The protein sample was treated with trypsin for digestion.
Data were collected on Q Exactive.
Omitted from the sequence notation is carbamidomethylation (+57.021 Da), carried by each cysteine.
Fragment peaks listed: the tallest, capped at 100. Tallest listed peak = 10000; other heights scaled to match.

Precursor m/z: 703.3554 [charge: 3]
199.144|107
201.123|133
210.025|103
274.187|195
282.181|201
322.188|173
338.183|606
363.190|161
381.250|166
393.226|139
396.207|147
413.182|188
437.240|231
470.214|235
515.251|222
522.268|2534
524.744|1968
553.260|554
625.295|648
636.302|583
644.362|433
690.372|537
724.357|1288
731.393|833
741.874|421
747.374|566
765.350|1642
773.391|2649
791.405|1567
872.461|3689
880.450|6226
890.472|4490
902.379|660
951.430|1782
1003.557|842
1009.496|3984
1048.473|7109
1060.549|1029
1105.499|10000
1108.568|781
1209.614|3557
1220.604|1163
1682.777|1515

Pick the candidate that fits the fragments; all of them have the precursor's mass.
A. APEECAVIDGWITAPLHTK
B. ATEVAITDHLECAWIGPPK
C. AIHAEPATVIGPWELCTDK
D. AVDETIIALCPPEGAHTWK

Option C. Number of matched b and y ions: 0 for A, 0 for B, 15 for C and 0 for D.

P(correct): 99%
Peaks accounted for: y9 at 1105.50 | y8 at 1048.47 | b9 at 890.47 | b9-H2O at 872.46 | b8-H2O at 773.39 | b5 at 522.27 | y8^2 at 524.74 | y7 at 951.43 | y6 at 765.35 | b8 at 791.41 | b10 at 1003.56 | y5 at 636.30 | y9^2 at 553.26 | internal PWE at 413.18 | b3 at 322.19 | y3 at 363.19 | b8^2 at 396.21 | b4 at 393.23 | internal TV at 201.12